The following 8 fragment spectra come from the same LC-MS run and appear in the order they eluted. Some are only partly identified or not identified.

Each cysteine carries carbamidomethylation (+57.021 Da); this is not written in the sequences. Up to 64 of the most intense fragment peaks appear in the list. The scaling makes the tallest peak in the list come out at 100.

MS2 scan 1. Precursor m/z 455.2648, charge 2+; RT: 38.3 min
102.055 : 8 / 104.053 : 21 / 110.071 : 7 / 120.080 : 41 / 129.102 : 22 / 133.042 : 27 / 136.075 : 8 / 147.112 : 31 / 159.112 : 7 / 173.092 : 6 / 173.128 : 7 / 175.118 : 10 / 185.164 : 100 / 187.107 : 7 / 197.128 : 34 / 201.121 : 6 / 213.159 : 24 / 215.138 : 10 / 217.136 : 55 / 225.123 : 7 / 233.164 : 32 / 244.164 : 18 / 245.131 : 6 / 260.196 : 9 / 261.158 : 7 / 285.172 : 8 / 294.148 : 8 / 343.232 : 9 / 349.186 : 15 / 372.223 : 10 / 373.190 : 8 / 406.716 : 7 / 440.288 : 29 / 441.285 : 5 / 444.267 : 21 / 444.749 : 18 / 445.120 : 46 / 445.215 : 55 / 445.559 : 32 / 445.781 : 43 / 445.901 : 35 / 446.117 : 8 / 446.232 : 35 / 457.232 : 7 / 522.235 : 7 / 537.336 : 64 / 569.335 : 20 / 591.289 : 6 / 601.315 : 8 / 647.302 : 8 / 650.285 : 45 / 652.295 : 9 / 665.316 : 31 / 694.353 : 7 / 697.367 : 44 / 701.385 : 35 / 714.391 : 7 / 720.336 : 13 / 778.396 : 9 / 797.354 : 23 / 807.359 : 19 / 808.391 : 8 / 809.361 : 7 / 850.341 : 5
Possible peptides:
* VLCPPPVK (almost certain, 98%)
Elemental formula: C42H72N10O10S
Peak annotations: 147.112 y1 | 343.232 y3 | 440.288 y4 | 537.336 y5 | 697.367 y6 | 349.186 y6²⁺ | 213.159 b2 | 373.190 b3 | 129.102 y1-H2O | 185.164 a2 | 133.042 immonium C(cam)

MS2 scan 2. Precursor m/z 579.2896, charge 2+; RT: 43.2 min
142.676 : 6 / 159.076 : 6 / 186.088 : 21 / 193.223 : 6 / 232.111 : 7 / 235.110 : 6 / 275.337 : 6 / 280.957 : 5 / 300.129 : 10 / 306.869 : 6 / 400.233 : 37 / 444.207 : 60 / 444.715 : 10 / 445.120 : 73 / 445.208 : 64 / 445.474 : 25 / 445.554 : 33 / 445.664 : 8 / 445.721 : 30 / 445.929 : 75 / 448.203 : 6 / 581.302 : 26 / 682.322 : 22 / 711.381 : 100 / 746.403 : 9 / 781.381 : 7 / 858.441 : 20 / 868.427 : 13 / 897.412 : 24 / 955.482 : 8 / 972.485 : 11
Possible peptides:
* NANFPVDPQR (more likely than not, 80%)
Peak annotations: 400.233 y3 | 711.381 y6 | 858.441 y7 | 972.485 y8 | 186.088 b2 | 300.129 b3

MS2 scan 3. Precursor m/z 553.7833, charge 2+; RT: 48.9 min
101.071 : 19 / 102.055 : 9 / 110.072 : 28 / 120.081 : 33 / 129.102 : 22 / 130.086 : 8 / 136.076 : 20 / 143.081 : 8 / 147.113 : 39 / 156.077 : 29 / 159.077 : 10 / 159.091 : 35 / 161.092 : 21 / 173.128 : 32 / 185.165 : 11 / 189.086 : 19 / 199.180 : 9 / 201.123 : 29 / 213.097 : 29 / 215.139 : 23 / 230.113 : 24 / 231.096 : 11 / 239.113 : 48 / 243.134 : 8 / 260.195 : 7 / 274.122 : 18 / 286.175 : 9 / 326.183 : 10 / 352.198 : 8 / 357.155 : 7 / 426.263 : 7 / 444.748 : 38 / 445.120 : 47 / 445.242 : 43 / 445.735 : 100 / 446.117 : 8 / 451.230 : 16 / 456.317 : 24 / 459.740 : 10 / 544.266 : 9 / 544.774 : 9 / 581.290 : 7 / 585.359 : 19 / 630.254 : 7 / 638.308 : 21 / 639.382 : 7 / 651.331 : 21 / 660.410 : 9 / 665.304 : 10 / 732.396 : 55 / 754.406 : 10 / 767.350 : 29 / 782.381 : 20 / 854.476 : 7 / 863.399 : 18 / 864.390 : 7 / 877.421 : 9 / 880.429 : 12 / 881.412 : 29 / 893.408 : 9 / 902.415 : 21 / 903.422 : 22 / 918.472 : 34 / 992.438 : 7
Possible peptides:
* TSWM(ox)EPIVK (almost certain, 99%)
Elemental formula: C50H79N11O15S | Taxon: Homo sapiens
Peak annotations: 147.113 y1 | 456.317 y4 | 585.359 y5 | 732.396 y6 | 918.472 y7 | 459.740 y7²⁺ | 189.086 b2 | 129.102 y1-H2O | 130.086 y1-NH3 | 854.476 y7-CH4SO | 451.230 y7-NH3²⁺ | 357.155 b3-H2O | 161.092 a2 | 544.774 parent-H2O²⁺ | 102.055 immonium E | 159.091 immonium W

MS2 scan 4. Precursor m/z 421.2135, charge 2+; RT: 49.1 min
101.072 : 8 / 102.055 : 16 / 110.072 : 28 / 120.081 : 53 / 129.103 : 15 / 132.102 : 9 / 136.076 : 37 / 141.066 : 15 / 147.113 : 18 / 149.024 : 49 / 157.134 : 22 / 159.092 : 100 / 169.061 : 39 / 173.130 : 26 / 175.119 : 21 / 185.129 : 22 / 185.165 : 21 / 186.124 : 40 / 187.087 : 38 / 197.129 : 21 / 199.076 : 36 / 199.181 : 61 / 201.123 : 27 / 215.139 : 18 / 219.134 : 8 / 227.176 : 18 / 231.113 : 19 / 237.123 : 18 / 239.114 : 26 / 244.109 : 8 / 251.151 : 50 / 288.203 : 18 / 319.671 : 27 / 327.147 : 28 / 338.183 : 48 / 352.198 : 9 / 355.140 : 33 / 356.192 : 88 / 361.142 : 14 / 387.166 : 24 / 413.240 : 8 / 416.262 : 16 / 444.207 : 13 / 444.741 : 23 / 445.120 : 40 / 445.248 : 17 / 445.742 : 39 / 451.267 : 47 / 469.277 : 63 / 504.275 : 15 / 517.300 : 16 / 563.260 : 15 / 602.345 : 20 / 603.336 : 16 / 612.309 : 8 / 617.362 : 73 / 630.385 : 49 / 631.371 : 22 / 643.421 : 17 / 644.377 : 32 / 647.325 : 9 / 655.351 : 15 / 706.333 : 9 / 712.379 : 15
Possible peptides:
* EGWIHTV (almost certain, 99%)
Elemental formula: C39H56N10O11 | Taxon: Homo sapiens
Peak annotations: 219.134 y2 | 356.192 y3 | 469.277 y4 | 655.351 y5 | 712.379 y6 | 201.123 y2-H2O | 338.183 y3-H2O | 451.267 y4-H2O | 169.061 b2-H2O | 355.140 b3-H2O | 706.333 b6-H2O | 102.055 a1 | 352.198 int. IHT | 110.072 immonium H | 159.092 immonium W

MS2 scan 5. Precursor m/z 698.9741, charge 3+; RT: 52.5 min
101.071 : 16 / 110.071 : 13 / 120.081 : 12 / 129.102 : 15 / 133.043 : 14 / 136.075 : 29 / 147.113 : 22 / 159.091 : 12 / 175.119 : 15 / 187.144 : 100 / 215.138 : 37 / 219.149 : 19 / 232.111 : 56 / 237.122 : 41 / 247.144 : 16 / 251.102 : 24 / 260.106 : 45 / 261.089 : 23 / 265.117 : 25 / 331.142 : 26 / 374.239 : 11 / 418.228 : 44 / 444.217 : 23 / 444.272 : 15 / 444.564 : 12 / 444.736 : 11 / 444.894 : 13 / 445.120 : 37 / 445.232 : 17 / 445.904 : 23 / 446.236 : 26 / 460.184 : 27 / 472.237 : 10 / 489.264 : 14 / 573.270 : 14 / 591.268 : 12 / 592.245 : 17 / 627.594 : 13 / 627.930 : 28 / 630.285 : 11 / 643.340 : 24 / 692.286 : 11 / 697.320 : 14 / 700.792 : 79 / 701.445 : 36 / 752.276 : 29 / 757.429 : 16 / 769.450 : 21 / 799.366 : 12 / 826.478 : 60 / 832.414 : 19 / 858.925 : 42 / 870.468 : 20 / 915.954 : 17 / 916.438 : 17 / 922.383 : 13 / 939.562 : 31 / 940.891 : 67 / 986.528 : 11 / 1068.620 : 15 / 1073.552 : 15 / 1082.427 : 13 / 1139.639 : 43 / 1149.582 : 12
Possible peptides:
* TLPSSYHGAVCGLCGNMDR (more likely than not, 75%)
Peak annotations: 175.119 y1 | 592.245 y5 | 752.276 y6 | 922.383 y8 | 1082.427 y9 | 940.891 y17²⁺ | 627.594 y17³⁺ | 215.138 b2 | 187.144 a2 | 331.142 int. AVC | 110.071 immonium H | 133.043 immonium C(cam) | 136.075 immonium Y | 627.930 y17³⁺ M+1

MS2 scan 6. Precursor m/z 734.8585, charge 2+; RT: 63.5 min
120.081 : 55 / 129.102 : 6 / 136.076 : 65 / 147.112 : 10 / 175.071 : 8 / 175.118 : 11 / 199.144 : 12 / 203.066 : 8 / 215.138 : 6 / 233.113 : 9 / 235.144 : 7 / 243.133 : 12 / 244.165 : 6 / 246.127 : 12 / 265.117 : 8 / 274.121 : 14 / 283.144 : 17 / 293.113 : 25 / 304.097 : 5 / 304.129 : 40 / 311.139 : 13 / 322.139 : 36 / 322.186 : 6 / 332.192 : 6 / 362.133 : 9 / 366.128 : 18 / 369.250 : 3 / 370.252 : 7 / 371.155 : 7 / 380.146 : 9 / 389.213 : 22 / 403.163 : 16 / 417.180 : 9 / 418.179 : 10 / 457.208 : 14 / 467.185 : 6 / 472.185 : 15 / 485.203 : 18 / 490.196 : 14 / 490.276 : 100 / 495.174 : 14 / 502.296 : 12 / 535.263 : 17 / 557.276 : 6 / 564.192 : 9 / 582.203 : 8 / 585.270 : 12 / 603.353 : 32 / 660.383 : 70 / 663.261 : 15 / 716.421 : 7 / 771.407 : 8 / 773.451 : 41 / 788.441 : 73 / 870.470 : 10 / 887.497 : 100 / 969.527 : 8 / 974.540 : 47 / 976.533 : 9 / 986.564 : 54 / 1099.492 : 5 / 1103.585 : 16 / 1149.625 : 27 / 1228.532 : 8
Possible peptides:
* SDYESVQGLPAFR (almost certain, 99%)
Elemental formula: C65H97N17O22 | Taxon: Homo sapiens
Peak annotations: 175.118 y1 | 322.186 y2 | 490.276 y4 | 603.353 y5 | 660.383 y6 | 788.441 y7 | 974.540 y9 | 1103.585 y10 | 203.066 b2 | 366.128 b3 | 495.174 b4 | 582.203 b5 | 771.407 y7-NH3 | 564.192 b5-H2O | 663.261 b6-H2O | 175.071 a2 | 265.117 int. YE-CO | 293.113 int. YE | 362.133 int. YES-H2O | 380.146 int. YES | 120.081 immonium F | 136.076 immonium Y

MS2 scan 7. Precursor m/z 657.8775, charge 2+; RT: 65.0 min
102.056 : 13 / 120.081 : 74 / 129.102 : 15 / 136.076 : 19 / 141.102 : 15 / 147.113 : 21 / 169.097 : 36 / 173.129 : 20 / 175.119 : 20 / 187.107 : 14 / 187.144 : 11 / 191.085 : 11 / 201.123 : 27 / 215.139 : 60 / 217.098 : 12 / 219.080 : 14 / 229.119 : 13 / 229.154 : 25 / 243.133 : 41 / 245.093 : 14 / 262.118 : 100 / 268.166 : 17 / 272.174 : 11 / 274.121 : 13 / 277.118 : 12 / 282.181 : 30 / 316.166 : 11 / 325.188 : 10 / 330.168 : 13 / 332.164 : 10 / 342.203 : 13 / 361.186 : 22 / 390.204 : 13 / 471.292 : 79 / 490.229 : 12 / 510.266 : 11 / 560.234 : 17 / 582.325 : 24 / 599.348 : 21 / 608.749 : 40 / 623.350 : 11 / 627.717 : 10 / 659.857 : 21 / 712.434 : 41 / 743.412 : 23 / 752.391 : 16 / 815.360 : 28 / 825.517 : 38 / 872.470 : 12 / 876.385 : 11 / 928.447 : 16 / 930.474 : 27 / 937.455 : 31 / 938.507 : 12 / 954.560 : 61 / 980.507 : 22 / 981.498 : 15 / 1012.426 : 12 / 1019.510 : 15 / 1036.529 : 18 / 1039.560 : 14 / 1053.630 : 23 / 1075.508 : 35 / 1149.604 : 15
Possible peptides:
* FNVELIQPGAVK (almost certain, 99%)
Elemental formula: C61H99N15O17 | Taxon: Homo sapiens
Peak annotations: 147.113 y1 | 471.292 y5 | 599.348 y6 | 712.434 y7 | 825.517 y8 | 954.560 y9 | 1053.630 y10 | 262.118 b2 | 361.186 b3 | 490.229 b4 | 129.102 y1-H2O | 229.154 y2-NH3 | 582.325 y6-NH3 | 245.093 b2-NH3 | 981.498 b9-NH3 | 201.123 int. VE-CO | 215.139 int. EL-CO | 229.119 int. VE | 243.133 int. EL | 325.188 int. PGAV | 342.203 int. VEL | 102.056 immonium E | 120.081 immonium F

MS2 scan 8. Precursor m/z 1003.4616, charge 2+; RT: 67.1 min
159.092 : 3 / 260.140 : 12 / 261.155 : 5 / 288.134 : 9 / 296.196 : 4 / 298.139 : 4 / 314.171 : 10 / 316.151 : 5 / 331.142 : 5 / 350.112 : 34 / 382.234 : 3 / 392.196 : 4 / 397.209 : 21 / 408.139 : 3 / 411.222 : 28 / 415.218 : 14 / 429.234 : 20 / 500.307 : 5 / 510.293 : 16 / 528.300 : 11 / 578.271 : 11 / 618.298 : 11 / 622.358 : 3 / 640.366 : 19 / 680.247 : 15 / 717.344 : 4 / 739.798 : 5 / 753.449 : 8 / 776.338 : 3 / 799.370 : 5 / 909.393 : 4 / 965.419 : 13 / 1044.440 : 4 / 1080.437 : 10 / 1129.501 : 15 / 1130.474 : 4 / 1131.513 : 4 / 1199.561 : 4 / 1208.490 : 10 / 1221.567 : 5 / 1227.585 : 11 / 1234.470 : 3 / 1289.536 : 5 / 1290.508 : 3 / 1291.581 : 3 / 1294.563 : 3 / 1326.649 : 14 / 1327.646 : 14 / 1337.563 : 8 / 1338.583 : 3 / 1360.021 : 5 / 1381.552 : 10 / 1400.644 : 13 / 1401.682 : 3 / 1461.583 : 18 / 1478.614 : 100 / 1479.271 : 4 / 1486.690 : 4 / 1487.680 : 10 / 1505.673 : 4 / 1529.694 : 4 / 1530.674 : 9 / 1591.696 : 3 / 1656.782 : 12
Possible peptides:
* VDVTLPSSYHGAVCGLCGN (almost certain, 99%)
Elemental formula: C84H132N24O29S2 | Taxon: Homo sapiens
Peak annotations: 350.112 y3 | 680.247 y6 | 1044.440 y10 | 1381.552 y13 | 1478.614 y14 | 739.798 y14²⁺ | 1591.696 y15 | 314.171 b3 | 415.218 b4 | 528.300 b5 | 1227.585 b12 | 1326.649 b13 | 1486.690 b14 | 1656.782 b16 | 1461.583 y14-NH3 | 397.209 b4-H2O | 510.293 b5-H2O | 500.307 a5 | 298.139 int. DVT-H2O | 316.151 int. DVT | 331.142 int. AVC | 429.234 int. DVTL | 1327.646 b13 M+1

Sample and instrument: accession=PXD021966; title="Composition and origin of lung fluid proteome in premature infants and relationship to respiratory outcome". The sample is from Homo sapiens. Sample details: material: tracheal aspirate; clinical group: intubated premature infant with lung injury. Digestion was done with trypsin. The fragmentation method was HCD, and the measurements were made on Q Exactive.